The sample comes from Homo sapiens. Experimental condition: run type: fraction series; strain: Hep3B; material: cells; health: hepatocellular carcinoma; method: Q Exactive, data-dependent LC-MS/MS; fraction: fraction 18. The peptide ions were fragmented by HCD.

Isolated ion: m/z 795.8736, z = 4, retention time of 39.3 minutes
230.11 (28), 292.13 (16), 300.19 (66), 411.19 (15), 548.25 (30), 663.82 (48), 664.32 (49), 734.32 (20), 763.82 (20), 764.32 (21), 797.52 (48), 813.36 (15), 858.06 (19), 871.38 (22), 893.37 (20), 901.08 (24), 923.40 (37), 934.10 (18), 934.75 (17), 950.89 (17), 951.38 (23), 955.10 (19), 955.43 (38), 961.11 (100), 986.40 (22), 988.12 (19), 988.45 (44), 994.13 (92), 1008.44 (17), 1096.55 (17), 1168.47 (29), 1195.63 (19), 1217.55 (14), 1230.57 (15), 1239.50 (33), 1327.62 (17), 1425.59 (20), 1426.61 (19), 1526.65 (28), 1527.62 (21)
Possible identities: {"SLVLQRPQTWADC[+57.0215]VTWAC[+57.0215]HHWHTQY": "99%"}
Mass error: +1.5 ppm
Share of listed intensity explained: 60%
Observed mass: 3179.465 Da
Order taken from the database: S1-L2, Q5-W10, T23-Y25
Fragment matches: 961.11 (y22+++), 994.13 (y23+++), 300.19 (b3), 923.40 (y21+++), 1239.50 (y9), 548.25 (y4), 1168.47 (y8), 230.11 (int QT), 1526.65 (y11), 951.38 (y14++ isotope), 871.38 (y6), 986.40 (y15++), 764.32 (y11++ isotope), 893.37 (y13++), 1425.59 (y10), 734.32 (y5), 763.82 (y11++), 950.89 (y14++), 1008.44 (y7), 292.13 (y2-H2O), 813.36 (y12++), 411.19 (y3)